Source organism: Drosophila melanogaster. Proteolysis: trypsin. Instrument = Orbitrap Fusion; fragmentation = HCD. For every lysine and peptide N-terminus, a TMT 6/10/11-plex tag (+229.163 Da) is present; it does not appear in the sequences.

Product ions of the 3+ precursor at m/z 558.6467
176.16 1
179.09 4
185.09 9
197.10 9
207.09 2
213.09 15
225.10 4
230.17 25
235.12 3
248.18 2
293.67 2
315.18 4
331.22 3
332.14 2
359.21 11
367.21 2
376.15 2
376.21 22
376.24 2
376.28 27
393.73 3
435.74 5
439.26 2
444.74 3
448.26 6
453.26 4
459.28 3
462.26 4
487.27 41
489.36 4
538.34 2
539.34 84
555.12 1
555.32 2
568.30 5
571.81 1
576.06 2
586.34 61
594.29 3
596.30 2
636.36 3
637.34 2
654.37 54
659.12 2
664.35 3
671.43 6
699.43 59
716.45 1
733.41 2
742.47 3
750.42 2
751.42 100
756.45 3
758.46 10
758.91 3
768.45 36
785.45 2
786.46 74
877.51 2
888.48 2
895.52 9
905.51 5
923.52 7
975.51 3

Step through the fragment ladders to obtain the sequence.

From precursor m/z 558.6467 and charge 3+, the neutral mass comes to 1672.918 Da.

y series, reading in from the C-terminus, initial value water plus a proton (19.018):
y1 376.28: +357.26 = K(+229.16)
y2 539.34: +163.06 = Y
y3 654.37: +115.03 = D
y4 751.42: +97.05 = P
y5 888.48: +137.06 = H
y6 975.51: +87.03 = S
Subtracting the last y ion from MH+: 698.42 = unidentified residues

b series read N-terminus first; origin at a proton (1.007):
b1 359.21: +358.20 = E with the terminal +229.16
b2 487.27: +128.06 = Q
b3 586.34: +99.07 = V
b4 699.43: +113.09 = L/I
b5 786.46: +87.03 = S
b6 923.52: +137.06 = H

Answer: the peptide is EQVLSHPDYK, with calculated mass 1672.919 Da. The mass differences alone cannot distinguish L from I.

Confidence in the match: very strong
Peak identities: 376.28 (y1) | 539.34 (y2) | 654.37 (y3) | 751.42 (y4) | 376.21 (y4^2) | 888.48 (y5) | 444.74 (y5^2) | 975.51 (y6) | 359.21 (b1) | 487.27 (b2) | 586.34 (b3) | 699.43 (b4) | 786.46 (b5) | 923.52 (b6) | 462.26 (b6^2) | 568.30 (b8^2) | 636.36 (y3-H2O) | 637.34 (y3-NH3) | 733.41 (y4-H2O) | 367.21 (y4-H2O^2) | 435.74 (y5-H2O^2) | 768.45 (b5-H2O) | 905.51 (b6-H2O) | 453.26 (b6-H2O^2) | 331.22 (a1) | 459.28 (a2) | 671.43 (a4) | 758.46 (a5) | 895.52 (a6) | 185.09 (internal-PD-CO) | 197.10 (internal-SH-CO) | 207.09 (internal-SH-H2O) | 213.09 (internal-PD) | 225.10 (internal-SH) | 235.12 (internal-HP) | 376.15 (internal-PDY) | 230.17 (intact tag)